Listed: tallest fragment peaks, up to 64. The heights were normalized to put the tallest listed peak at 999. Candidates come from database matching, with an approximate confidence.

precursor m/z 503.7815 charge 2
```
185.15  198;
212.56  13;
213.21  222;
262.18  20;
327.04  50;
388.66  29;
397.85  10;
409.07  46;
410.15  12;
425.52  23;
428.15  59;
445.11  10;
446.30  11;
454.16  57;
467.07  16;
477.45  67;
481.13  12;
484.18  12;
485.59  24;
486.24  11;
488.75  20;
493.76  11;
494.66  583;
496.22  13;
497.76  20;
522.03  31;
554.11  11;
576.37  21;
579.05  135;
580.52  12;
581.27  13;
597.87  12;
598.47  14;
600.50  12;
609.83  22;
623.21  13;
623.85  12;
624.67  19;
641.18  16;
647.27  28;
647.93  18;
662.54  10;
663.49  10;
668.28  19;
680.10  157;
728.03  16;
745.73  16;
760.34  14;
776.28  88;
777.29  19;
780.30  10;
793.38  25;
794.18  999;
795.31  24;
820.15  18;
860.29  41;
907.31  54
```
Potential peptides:
#1 VLNTGLFDK (confidence 99%)
Elemental formula: C46H75N11O14; Monoisotopic mass: 1005.5495 Da; Precursor mass error: -1.0 ppm; Intensity explained: 81%; Bond coverage: 8 of 8; Precursor neutral mass: 1005.548 Da
Peak assignments: 262.18 (y2 +DK); 409.07 (y3 +F); 522.03 (y4 +L); 579.05 (y5 +G); 680.10 (y6 +T); 794.18 (y7 +N); 907.31 (y8 +L); 454.16 (y8^2); 213.21 (b2 +VL); 327.04 (b3 +N); 428.15 (b4 +T); 860.29 (b8); 776.28 (y7-18); 388.66 (y7-18^2); 185.15 (a2); 494.66 (precursor-18^2); 795.31 (y7 M+1)

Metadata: Protease used: trypsin. Fragment spectra were generated by CID and measured on Orbitrap Fusion Lumos. Low-resolution MS/MS; allow 0.5 m/z on fragment masses.